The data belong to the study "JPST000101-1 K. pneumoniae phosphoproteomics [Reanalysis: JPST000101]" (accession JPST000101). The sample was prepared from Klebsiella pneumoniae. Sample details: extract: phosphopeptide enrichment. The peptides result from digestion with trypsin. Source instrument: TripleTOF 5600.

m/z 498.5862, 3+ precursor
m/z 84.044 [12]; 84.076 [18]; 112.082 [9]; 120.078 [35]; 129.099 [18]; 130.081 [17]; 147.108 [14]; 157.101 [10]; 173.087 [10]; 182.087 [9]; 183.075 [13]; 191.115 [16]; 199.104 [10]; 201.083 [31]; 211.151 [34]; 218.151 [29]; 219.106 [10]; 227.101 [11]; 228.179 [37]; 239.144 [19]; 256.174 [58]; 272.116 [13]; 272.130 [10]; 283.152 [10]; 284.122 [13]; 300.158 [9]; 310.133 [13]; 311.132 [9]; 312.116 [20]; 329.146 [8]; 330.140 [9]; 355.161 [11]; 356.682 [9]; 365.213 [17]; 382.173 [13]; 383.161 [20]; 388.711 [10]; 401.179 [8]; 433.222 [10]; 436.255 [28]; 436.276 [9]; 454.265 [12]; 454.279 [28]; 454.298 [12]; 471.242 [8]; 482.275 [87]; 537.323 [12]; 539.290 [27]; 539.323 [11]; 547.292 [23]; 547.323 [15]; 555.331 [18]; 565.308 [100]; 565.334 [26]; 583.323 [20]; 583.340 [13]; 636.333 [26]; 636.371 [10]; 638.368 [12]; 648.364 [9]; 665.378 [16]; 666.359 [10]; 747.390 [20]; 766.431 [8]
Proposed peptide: RVPETM[Oxidation]QAEAFAK
Reliability: very strong
Modified residues: oxidation on M6
Monoisotopic mass: 1492.7344 Da
Mass error: +1.6 ppm
Explained intensity: 47%
Cleavages seen: 8 of 12
Measured neutral mass: 1492.737 Da
Residues whose order the peaks leave open: R1-V2, P3-E4, M6-Q7, A12-K13
Marked peaks: imm(E-18) at 84.044 | b2-17(2+) at 120.078 | y2 at 218.151 | PE internal at 227.101 | a2 at 228.179 | b2 at 256.174 | y5(2+) at 283.152 | QAE-18 internal at 311.132 | QAE internal at 329.146 | b6-18(2+) at 356.682 | y3 at 365.213 | y4 at 436.255 | a4 at 454.279 | b4 at 482.275 | y5-18 at 547.292 | y5 at 565.308 | b5 at 583.323 | y6 at 636.333 | b6-64 at 666.359